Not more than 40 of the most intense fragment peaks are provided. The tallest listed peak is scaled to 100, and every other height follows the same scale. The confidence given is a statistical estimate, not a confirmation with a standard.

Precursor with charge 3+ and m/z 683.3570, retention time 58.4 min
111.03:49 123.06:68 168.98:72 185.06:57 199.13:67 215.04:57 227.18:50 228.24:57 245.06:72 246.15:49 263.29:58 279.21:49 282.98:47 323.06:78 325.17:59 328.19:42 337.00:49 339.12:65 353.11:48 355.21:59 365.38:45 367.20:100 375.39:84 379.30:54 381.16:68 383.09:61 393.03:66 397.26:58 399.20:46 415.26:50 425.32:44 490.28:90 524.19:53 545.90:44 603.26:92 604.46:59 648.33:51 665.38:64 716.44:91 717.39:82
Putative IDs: {"LNYALVDEVDSILIDEAR": "90%"}
Mods: none
Error: +0.9 ppm
Share of listed intensity explained: 17%
Backbone bonds with an ion: 4 of 17
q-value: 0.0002
Source protein: Protein translocase subunit SecA (secA, P57297)
Residues: 203-220
Precursor neutral mass: 2047.049 Da
Residues whose order the peaks leave open: L1-I12, E16-R18
Fragment ions: b2 or y2-H2O = 228.24 | y3 = 375.39 | y4 = 490.28 | y5 = 603.26 | y6 = 716.44

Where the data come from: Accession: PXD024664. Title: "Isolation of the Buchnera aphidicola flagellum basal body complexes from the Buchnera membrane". organism=Buchnera aphidicola str. APS (Acyrthosiphon pisum). Recorded for this sample: strain: APS (symbiont of Acyrthosiphon pisum); material: Buchnera cells isolated from pea aphids; host: Acyrthosiphon pisum line LSR1, 4th instar. Cleavage enzyme: trypsin. Analysis was carried out on Orbitrap Fusion. Fragment m/z values are accurate only to about 0.5.